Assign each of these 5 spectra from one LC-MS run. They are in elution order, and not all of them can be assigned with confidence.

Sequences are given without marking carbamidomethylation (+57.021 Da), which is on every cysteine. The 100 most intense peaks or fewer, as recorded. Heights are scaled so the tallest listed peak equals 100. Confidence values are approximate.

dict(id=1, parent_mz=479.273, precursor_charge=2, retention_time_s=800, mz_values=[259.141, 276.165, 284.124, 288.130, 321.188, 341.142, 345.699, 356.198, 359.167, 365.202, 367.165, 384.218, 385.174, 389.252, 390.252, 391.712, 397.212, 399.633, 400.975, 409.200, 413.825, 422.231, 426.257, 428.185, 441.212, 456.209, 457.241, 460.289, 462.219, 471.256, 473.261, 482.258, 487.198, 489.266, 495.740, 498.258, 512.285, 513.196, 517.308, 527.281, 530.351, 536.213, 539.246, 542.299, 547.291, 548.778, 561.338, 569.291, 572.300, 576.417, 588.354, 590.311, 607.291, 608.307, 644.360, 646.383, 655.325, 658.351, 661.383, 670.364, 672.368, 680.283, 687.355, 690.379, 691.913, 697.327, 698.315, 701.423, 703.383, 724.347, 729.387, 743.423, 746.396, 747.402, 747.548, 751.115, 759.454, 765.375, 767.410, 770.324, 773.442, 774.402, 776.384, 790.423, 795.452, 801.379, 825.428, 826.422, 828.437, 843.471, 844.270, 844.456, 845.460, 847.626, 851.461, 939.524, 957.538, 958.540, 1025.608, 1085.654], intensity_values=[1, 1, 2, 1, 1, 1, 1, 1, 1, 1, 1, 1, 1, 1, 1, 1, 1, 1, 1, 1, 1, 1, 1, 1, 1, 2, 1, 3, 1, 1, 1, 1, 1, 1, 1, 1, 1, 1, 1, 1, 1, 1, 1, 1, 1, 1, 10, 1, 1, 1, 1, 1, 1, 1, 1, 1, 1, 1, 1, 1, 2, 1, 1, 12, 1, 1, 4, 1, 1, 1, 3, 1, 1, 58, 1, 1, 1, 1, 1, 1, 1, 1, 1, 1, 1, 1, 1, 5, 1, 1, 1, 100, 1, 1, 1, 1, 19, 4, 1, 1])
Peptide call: IPGQ[Deamidated]TAITR
How sure: confident
Formula: C41H72N12O14; Cleavages seen: 7 of 8; Observed mass: 956.531 Da; Order not shown by the fragments: T8-R9
Fragment ions: 259.141 = y2-NH3+ | 276.165 = y2+ | 284.124 = internal-PGQ[Deamidated] | 365.202 = y7-H2O++ | 385.174 = internal-PGQ[Deamidated]T | 389.252 = y3+ | 397.212 = b4+ | 456.209 = internal-PGQ[Deamidated]TA | 460.289 = y4+ | 498.258 = b5+ | 561.338 = y5+ | 569.291 = b6+ | 672.368 = y6-H2O+ | 690.379 = y6+ | 729.387 = y7-H2O+ | 747.402 = y7+ | 844.456 = y8+ | 845.460 = y8+ isotope | 957.538 = parent+ | 958.540 = parent+ isotope

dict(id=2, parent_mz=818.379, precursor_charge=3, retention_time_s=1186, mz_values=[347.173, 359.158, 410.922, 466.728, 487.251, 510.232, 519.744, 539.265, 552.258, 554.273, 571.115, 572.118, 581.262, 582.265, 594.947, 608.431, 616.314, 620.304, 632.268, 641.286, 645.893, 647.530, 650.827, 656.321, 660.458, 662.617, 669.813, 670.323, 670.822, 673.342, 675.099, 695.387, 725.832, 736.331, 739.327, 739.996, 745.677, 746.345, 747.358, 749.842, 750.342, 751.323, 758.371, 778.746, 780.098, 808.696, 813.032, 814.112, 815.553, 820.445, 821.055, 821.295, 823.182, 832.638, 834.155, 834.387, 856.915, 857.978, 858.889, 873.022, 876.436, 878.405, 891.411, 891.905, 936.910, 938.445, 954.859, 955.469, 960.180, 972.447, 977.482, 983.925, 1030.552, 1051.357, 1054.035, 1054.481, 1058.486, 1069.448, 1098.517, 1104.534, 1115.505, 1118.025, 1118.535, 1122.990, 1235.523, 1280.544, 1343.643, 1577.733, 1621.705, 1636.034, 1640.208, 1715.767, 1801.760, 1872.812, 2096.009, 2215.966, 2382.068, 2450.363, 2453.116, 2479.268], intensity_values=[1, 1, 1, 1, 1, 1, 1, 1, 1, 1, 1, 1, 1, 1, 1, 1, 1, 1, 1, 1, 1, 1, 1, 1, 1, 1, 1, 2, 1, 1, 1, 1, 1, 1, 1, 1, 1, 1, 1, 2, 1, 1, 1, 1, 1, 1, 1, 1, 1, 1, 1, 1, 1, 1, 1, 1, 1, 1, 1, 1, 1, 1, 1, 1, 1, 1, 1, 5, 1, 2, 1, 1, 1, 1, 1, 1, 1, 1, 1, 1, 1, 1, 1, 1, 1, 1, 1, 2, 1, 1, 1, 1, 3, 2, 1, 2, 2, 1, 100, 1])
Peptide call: AFQYAASHPHEVCPANWKPGGE
How sure: possible
Observed mass: 2452.115 Da
Fragment ions: 347.173 = b3+ | 359.158 = y4+ | 487.251 = y5+ | 510.232 = b4+ | 669.813 = b12++ | 673.342 = y6+ | 745.677 = y20+++ | 749.842 = b13++ | 750.342 = b13++ isotope | 938.445 = y9-NH3+ | 955.469 = y9+ | 972.447 = y18++ | 983.925 = b17++ | 1115.505 = y10+ | 1118.025 = y20++ | 1577.733 = y14+ | 1872.812 = y17+ | 2382.068 = y21+ | 2453.116 = parent+

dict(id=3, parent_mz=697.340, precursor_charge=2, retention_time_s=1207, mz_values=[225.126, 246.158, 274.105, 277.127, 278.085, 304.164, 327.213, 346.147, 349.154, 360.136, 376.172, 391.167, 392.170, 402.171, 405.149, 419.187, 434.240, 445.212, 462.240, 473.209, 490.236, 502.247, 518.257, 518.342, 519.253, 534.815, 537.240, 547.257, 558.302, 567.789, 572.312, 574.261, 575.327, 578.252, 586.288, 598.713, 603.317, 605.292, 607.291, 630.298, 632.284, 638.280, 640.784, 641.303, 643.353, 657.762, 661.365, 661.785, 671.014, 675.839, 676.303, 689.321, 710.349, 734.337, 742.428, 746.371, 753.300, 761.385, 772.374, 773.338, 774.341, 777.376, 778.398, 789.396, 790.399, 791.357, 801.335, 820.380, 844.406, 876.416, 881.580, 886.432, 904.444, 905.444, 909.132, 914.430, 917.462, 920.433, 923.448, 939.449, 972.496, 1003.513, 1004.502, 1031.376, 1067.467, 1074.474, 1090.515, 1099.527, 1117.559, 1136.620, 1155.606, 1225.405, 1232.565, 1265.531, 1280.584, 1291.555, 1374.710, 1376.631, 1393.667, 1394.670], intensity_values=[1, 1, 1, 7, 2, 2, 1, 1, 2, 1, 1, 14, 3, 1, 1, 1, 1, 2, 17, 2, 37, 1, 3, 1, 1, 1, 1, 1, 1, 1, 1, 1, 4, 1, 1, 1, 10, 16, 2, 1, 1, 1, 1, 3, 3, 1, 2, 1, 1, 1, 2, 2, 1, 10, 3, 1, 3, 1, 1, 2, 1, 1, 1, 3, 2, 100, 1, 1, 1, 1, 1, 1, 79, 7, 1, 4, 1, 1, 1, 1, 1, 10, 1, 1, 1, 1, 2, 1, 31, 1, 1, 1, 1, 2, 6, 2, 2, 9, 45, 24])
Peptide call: IM[Dioxidation]NVIGESVDER
How sure: probable
Formula: C56H96N16O23S; Cleavages seen: 10 of 11; Observed mass: 1392.665 Da; Order not shown by the fragments: E11-R12
Fragment ions: 274.105 = internal-GES | 277.127 = b2+ | 304.164 = y2+ | 391.167 = b3+ | 392.170 = b3+ isotope | 419.187 = y3+ | 462.240 = a4+ | 473.209 = b4-NH3+ | 490.236 = b4+ | 518.257 = y4+ | 575.327 = a5+ | 586.288 = b5-NH3+ | 603.317 = b5+ | 605.292 = y5+ | 632.284 = y11-NH3++ | 734.337 = y6+ | 773.338 = y7-H2O+ | 774.341 = y7-H2O+ isotope | 789.396 = b7+ | 790.399 = b7+ isotope | 791.357 = y7+ | 876.416 = b8+ | 886.432 = y8-H2O+ | 904.444 = y8+ | 905.444 = y8+ isotope | 1003.513 = y9+ | 1090.515 = b10+ | 1117.559 = y10+ | 1280.584 = y11+ | 1393.667 = parent+ | 1394.670 = parent+ isotope

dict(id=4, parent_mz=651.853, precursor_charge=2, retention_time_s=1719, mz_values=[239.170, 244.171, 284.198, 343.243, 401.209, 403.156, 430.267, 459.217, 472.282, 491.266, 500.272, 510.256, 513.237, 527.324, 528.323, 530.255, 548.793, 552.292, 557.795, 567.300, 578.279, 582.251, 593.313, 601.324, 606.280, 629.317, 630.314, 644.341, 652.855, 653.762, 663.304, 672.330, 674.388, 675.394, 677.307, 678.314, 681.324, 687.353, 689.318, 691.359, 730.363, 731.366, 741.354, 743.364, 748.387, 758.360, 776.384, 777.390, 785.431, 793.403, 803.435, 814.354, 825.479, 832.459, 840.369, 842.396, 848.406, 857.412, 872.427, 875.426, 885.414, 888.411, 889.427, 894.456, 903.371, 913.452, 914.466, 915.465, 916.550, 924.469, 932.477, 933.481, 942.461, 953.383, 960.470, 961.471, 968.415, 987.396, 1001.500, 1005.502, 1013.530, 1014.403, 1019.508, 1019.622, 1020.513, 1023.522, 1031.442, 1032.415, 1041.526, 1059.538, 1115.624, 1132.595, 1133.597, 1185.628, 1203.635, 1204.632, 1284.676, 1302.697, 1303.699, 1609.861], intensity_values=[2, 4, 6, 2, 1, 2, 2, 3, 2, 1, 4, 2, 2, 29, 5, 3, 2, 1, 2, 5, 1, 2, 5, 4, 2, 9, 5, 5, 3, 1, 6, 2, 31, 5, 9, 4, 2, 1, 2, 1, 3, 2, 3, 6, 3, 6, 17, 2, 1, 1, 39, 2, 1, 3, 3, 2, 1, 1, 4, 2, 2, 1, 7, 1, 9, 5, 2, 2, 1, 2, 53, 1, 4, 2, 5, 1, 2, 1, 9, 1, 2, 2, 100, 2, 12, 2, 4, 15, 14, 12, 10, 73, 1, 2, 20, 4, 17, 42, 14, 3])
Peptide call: VALSEEFPSVPK
How sure: confident
Formula: C60H95N13O19; Cleavages seen: 10 of 11; Observed mass: 1301.691 Da; Order not shown by the fragments: P11-K12
Fragment ions: 284.198 = b3+ | 430.267 = y4+ | 472.282 = a5+ | 500.272 = b5+ | 510.256 = y9++ | 527.324 = y5+ | 528.323 = y5+ isotope | 557.795 = y10-H2O++ | 593.313 = y11-H2O++ | 601.324 = a6+ | 629.317 = b6+ | 674.388 = y6+ | 675.394 = y6+ isotope | 748.387 = a7+ | 776.384 = b7+ | 777.390 = b7+ isotope | 785.431 = y7-H2O+ | 803.435 = y7+ | 932.477 = y8+ | 933.481 = y8+ isotope | 942.461 = b9-H2O+ | 960.470 = b9+ | 961.471 = b9+ isotope | 1001.500 = y9-H2O+ | 1019.508 = y9+ | 1020.513 = y9+ isotope | 1041.526 = b10-H2O+ | 1059.538 = b10+ | 1132.595 = y10+ | 1133.597 = y10+ isotope | 1185.628 = y11-H2O+ | 1203.635 = y11+ | 1204.632 = y11+ isotope | 1302.697 = parent+ | 1303.699 = parent+ isotope

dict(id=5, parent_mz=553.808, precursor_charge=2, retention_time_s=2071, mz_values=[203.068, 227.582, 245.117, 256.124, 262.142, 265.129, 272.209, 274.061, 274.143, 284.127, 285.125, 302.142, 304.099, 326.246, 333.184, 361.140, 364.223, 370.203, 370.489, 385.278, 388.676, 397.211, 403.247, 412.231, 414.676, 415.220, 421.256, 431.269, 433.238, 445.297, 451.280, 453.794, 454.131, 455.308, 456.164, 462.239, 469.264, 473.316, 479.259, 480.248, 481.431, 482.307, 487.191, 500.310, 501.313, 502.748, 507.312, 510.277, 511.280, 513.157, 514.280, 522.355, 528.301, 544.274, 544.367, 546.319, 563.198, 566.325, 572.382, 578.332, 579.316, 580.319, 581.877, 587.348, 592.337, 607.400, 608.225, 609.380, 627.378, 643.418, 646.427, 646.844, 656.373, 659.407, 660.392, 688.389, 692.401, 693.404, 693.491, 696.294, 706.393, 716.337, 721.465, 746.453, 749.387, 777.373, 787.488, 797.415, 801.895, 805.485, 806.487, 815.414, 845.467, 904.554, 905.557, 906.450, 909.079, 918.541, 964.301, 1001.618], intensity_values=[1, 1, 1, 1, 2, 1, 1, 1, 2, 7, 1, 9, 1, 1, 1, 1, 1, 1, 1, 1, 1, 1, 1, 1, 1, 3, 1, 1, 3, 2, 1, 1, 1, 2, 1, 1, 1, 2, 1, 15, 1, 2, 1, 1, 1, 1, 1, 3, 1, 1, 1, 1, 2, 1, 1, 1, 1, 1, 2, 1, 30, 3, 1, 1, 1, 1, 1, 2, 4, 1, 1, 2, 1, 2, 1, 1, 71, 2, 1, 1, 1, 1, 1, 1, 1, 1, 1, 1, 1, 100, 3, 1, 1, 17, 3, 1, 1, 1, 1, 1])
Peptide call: DSVLLVFAN[Deamidated]K
How sure: confident
Formula: C51H83N11O16; Cleavages seen: 6 of 9; Observed mass: 1105.601 Da; Order not shown by the fragments: D1-S2, F7-A8, N9-K10
Fragment ions: 203.068 = b2+ | 245.117 = y2-NH3+ | 262.142 = y2+ | 274.143 = a3+ | 284.127 = b3-H2O+ | 326.246 = internal-VLL | 397.211 = b4-H2O+ | 403.247 = y7++ | 415.220 = b4+ | 431.269 = internal-LVFA | 462.239 = y4-H2O+ | 473.316 = internal-LLVF | 480.248 = y4+ | 500.310 = a5+ | 528.301 = b5+ | 579.316 = y5+ | 580.319 = y5+ isotope | 627.378 = b6+ | 692.401 = y6+ | 693.404 = y6+ isotope | 805.485 = y7+ | 806.487 = y7+ isotope | 904.554 = y8+ | 905.557 = y8+ isotope

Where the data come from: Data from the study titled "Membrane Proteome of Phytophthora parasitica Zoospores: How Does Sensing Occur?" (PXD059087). The sample originates from Phytophthora nicotianae. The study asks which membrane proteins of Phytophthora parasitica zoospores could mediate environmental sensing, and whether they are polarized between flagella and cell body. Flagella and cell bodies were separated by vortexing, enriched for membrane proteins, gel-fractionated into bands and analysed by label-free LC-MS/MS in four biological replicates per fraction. Recorded for this sample: material: zoospore flagella membrane fraction; time: zoospore stage; medium: V8 liquid medium, then 2% water agar for 7 days, zoospores released in water; extract: membrane-enriched (Mem-PER), SDS-PAGE gel band in-gel tryptic digest. The enzyme used for digestion was trypsin. Run on timsTOF Pro.